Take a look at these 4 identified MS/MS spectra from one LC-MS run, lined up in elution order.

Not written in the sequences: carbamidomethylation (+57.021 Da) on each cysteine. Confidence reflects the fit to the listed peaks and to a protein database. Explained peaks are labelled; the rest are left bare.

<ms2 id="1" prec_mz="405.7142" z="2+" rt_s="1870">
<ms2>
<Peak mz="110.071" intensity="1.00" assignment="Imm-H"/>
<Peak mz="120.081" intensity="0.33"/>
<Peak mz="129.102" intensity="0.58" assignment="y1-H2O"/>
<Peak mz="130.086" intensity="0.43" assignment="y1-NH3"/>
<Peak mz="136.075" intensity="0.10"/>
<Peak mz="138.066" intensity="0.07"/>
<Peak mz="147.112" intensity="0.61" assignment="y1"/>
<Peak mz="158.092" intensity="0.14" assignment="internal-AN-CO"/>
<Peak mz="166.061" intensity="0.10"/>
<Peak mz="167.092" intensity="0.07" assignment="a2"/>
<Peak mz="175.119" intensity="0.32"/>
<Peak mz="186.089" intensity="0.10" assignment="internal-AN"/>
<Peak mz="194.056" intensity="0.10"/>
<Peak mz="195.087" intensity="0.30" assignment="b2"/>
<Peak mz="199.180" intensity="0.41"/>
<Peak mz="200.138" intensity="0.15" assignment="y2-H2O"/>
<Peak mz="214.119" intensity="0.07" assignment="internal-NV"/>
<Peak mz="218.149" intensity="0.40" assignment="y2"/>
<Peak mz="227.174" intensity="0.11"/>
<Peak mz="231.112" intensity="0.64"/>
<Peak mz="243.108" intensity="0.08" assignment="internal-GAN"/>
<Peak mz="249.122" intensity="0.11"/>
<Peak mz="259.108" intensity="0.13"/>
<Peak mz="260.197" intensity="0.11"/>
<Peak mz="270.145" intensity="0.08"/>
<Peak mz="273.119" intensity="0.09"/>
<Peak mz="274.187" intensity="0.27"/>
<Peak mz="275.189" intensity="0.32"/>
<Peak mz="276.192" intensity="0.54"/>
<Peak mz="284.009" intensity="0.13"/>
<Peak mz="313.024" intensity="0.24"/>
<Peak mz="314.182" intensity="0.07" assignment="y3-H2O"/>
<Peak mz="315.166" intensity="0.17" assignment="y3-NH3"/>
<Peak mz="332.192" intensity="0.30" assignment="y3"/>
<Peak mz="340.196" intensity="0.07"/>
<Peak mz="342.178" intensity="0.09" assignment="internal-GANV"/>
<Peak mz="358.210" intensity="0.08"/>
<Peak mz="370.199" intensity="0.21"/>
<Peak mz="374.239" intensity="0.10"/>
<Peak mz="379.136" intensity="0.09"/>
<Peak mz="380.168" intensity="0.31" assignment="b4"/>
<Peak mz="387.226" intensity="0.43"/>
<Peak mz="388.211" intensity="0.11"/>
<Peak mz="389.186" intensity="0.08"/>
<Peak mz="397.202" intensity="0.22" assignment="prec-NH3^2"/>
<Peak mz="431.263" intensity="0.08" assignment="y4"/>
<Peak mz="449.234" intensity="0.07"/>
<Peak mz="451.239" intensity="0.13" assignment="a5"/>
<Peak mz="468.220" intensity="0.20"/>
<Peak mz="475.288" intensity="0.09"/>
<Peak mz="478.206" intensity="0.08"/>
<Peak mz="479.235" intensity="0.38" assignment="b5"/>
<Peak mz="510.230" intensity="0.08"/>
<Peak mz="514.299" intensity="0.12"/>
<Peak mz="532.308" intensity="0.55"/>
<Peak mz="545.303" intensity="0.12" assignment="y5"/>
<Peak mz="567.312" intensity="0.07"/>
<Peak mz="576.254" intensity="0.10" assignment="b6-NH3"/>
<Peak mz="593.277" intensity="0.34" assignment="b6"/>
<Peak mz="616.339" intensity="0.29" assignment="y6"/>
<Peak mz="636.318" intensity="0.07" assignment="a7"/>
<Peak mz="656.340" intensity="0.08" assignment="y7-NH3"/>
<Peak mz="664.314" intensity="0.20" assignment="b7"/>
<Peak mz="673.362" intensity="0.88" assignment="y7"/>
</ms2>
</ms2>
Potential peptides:
  HGANVNAK, almost certain, 99%
Taxon: Homo sapiens

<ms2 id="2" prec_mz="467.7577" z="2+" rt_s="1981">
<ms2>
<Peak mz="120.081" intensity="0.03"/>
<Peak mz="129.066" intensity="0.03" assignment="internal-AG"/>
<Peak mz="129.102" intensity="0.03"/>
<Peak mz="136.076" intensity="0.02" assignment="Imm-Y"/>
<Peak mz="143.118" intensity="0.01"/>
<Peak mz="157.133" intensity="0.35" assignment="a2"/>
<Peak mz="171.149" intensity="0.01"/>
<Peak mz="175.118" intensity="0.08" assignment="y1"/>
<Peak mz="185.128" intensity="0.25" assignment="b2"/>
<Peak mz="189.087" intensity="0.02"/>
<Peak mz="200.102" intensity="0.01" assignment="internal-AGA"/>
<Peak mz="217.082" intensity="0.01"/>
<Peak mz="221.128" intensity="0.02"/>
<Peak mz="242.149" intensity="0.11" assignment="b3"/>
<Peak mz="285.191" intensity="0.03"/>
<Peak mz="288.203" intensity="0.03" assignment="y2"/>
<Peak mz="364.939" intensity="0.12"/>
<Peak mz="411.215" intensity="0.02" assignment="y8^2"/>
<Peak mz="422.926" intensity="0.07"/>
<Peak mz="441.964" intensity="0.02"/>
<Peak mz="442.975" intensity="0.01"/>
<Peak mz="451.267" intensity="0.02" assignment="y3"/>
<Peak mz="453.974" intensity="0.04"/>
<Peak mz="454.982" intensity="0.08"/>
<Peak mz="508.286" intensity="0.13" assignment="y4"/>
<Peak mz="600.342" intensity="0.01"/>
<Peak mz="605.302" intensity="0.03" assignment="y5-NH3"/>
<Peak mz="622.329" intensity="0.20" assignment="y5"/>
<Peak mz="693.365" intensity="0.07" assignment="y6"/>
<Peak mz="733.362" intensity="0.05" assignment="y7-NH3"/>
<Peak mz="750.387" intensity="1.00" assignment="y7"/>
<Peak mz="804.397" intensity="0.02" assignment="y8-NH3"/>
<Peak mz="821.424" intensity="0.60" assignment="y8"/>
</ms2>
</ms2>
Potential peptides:
  IAGANGYLR, almost certain, 99%
Taxon: Homo sapiens

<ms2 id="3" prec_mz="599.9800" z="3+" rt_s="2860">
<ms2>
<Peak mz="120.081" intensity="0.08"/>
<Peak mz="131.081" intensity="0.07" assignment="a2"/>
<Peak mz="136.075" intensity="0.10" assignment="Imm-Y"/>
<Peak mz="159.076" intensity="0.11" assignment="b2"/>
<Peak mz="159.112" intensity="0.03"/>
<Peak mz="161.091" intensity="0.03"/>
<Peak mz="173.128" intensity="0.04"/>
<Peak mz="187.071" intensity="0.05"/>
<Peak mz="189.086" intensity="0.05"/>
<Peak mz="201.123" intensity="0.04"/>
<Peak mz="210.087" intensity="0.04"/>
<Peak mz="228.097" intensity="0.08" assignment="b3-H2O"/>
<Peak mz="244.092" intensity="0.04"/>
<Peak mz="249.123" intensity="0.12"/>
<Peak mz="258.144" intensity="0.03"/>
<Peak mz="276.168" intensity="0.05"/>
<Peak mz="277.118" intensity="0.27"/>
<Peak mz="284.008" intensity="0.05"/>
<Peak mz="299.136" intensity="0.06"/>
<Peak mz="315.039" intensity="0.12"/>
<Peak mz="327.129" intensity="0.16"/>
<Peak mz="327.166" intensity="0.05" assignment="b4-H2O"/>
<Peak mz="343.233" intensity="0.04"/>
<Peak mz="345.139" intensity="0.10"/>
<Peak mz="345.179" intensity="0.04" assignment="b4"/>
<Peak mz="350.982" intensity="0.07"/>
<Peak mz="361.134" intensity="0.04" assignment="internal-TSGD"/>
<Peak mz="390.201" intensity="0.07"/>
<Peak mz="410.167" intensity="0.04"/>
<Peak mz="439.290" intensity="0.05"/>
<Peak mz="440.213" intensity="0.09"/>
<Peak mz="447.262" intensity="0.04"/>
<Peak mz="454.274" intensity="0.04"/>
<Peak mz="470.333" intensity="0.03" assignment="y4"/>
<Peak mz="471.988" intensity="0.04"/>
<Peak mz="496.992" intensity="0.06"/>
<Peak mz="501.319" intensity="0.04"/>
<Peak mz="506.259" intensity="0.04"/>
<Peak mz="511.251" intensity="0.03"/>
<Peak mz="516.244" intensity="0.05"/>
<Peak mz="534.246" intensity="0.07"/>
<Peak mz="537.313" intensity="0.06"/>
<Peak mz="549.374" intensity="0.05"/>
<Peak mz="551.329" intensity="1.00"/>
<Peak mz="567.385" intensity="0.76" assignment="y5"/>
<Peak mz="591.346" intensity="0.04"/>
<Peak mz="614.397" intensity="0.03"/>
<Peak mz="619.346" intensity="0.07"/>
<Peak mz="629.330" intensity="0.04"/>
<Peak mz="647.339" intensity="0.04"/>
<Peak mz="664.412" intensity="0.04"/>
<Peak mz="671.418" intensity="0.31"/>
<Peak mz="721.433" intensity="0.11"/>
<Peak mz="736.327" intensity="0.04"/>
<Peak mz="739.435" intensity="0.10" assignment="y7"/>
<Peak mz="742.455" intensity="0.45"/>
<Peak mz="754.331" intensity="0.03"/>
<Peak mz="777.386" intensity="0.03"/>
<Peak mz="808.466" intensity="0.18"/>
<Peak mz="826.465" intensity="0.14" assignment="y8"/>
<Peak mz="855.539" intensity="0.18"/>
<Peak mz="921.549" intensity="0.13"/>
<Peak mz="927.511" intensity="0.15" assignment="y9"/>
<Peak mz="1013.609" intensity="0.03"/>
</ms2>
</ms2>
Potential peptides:
  GTSVYYTVTSGDPPLLK, highly likely, 90%
Taxon: Homo sapiens

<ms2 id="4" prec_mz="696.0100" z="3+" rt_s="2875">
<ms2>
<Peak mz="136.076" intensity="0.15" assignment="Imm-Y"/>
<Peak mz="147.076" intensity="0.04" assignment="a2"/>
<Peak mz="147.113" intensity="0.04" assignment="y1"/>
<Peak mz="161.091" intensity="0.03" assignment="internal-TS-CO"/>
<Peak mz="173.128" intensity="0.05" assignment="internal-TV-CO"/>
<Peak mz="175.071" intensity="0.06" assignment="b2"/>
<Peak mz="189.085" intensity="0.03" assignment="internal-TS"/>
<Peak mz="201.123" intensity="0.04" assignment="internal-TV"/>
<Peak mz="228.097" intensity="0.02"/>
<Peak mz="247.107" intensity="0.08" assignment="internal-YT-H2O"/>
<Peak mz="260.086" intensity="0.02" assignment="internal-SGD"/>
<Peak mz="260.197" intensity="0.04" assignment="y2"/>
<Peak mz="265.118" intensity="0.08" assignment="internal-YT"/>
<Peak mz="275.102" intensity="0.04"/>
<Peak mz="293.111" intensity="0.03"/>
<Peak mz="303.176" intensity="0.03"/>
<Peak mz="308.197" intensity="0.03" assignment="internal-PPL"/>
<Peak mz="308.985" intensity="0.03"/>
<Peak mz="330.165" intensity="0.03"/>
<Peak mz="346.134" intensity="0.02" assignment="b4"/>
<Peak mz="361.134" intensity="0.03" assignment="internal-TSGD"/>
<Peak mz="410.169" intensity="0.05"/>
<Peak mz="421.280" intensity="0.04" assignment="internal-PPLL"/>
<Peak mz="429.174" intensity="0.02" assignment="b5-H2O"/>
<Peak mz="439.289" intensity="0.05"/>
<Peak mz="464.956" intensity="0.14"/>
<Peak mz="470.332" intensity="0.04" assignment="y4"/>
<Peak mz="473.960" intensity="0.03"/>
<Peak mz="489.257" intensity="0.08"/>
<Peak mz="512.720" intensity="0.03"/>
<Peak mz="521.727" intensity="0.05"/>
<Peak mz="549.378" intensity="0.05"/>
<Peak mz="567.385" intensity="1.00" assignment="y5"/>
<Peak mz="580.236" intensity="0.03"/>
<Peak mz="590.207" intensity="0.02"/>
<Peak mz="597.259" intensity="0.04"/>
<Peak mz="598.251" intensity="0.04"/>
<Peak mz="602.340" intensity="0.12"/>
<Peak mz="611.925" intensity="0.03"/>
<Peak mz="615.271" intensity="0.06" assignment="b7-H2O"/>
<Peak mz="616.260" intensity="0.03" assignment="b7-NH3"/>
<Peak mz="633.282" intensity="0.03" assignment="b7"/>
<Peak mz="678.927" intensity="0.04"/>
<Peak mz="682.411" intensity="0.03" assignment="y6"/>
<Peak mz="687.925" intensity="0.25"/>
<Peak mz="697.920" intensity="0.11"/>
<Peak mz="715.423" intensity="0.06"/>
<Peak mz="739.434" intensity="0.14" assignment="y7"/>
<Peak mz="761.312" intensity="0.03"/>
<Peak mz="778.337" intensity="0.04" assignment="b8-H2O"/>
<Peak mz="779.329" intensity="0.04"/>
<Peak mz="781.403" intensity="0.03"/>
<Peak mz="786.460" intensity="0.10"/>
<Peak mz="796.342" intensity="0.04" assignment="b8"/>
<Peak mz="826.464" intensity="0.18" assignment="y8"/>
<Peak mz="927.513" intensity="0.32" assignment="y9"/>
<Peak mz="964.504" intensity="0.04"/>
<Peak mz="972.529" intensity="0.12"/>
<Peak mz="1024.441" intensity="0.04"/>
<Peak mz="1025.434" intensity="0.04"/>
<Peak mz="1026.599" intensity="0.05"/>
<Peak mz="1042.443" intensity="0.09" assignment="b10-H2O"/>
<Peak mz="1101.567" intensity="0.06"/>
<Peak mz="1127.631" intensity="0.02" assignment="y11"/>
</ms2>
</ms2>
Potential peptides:
  SSNGTSVYYTVTSGDPPLLK, highly likely, 90%
Taxon: Homo sapiens

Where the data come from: The analysed material came from Homo sapiens. How were the ions fragmented? By HCD.